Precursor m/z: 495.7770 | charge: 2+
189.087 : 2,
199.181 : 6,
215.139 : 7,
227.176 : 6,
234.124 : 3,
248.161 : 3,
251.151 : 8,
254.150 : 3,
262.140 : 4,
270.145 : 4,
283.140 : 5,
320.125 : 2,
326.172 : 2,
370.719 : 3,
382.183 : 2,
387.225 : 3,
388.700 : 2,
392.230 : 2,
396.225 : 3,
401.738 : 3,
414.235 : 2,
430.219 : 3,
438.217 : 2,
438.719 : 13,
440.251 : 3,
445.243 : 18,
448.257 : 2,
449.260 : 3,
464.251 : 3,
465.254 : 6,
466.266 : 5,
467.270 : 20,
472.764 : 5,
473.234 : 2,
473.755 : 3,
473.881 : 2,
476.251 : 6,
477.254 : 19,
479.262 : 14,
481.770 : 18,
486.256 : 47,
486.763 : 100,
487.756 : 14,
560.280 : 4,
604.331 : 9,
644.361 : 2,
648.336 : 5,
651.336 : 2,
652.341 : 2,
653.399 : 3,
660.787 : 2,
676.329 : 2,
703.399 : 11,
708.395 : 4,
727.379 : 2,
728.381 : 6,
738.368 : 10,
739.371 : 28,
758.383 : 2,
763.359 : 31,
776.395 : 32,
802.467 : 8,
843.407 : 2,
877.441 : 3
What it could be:
1. STVVLDTQK (0.35)
Peak annotations: 189.087 [b2+], 270.145 [b3-H2O+], 387.225 [b4+], 401.738 [y7++], 473.234 [y4-H2O+], 604.331 [y5+], 703.399 [y6+], 802.467 [y7+]

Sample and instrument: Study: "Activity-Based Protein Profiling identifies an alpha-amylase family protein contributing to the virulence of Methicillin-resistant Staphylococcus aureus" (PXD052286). Organism: Staphylococcus aureus. Sample conditions: strain: USA300 JE2; material: cells; medium: tryptic soy agar with 100 mM MgCl2; time: 24 h growth; extract: streptavidin enrichment of probe-labelled proteins. The peptides result from digestion with trypsin. Which instrument and fragmentation? LTQ Orbitrap and CID.